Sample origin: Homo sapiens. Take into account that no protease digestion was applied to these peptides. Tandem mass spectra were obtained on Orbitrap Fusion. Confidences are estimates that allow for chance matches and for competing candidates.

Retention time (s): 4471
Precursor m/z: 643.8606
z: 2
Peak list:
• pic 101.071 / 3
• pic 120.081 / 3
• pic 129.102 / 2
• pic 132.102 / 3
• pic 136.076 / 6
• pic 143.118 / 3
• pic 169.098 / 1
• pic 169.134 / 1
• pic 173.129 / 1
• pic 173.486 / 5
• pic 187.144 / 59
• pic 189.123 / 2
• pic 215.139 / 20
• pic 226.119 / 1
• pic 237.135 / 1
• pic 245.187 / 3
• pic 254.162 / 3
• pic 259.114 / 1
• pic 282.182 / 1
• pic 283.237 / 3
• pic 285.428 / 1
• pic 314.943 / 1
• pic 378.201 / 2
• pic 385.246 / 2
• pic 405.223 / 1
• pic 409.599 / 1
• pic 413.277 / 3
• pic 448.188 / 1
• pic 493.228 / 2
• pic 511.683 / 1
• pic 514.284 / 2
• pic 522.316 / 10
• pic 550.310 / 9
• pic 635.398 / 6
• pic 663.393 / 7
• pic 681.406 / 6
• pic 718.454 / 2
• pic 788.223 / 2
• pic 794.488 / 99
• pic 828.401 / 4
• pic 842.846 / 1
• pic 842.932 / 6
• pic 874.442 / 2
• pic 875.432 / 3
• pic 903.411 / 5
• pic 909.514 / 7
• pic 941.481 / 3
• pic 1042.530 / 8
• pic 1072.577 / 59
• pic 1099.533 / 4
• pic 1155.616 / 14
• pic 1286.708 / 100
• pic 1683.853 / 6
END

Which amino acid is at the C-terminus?
Leucine or isoleucine, symbol L/I.

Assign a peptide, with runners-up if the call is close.
TIYDPRAGPALL - 99%

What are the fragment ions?
y1 +L 132.102 | y2 +L 245.187 | y4 +PA 413.277 | y8 794.488 | y9 +D 909.514 | y10 +Y 1072.577 | b2 +TI 215.139 | b3 +Y 378.201 | b4 +D 493.228 | b8 874.442 | b10 +PA 1042.530 | b11 +L 1155.616 | a2 187.144 | parent 1286.708 | internal PA 169.098 | internal AGP 226.119 | internal PR 254.162 | internal PAL 282.182 | internal PRAGPA 550.310 | imm. Y 136.076